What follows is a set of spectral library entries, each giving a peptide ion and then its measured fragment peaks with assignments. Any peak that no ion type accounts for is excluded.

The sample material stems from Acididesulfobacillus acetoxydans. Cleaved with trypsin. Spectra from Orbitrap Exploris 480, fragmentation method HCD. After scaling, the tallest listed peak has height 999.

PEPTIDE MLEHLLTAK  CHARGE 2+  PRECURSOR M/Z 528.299
104.054 , 381 (Imm-M)
110.072 , 213 (Imm-H)
129.103 , 470 (y1-H2O)
130.087 , 294 (y1-NH3)
147.114 , 571 (y1)
187.145 , 275 (int. LT-CO)
197.130 , 233 (int. LT-H2O)
215.141 , 251 (int. LT)
217.138 , 999 (a2)
218.151 , 202 (y2)
245.133 , 293 (b2)
267.110 , 99 (int. EH)
319.199 , 150 (y3)
341.718 , 173 (y6^2)
380.196 , 147 (int. LEH)
397.233 , 159 (y7-H2O^2)
406.239 , 128 (y7^2)
432.284 , 206 (y4)
462.781 , 282 (y8^2)
493.282 , 107 (int. LEHL)
511.238 , 78 (b4)
519.296 , 71 (precursor-H2O^2)
545.368 , 260 (y5)
596.325 , 86 (a5)
624.319 , 210 (b5)
682.429 , 438 (y6)
737.406 , 94 (b6)
793.460 , 121 (y7-H2O)
794.448 , 86 (y7-NH3)
811.474 , 677 (y7)
820.442 , 100 (b7-H2O)
838.458 , 68 (b7)
891.481 , 80 (b8-H2O)
924.558 , 256 (y8)
Posterior probability: 90%

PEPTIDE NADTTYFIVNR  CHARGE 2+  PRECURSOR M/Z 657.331
120.081 , 492 (Imm-F)
136.077 , 370 (Imm-Y)
158.093 , 715 (a2)
169.061 , 215 (b2-NH3)
175.120 , 293 (y1)
186.088 , 567 (b2)
289.164 , 156 (y2)
301.118 , 219 (b3)
388.235 , 323 (y3)
485.204 , 191 (b5-H2O)
501.315 , 397 (y4)
648.386 , 999 (y5)
811.449 , 933 (y6)
912.508 , 725 (y7)
1013.555 , 519 (y8)
1128.573 , 978 (y9)
Posterior probability: 99%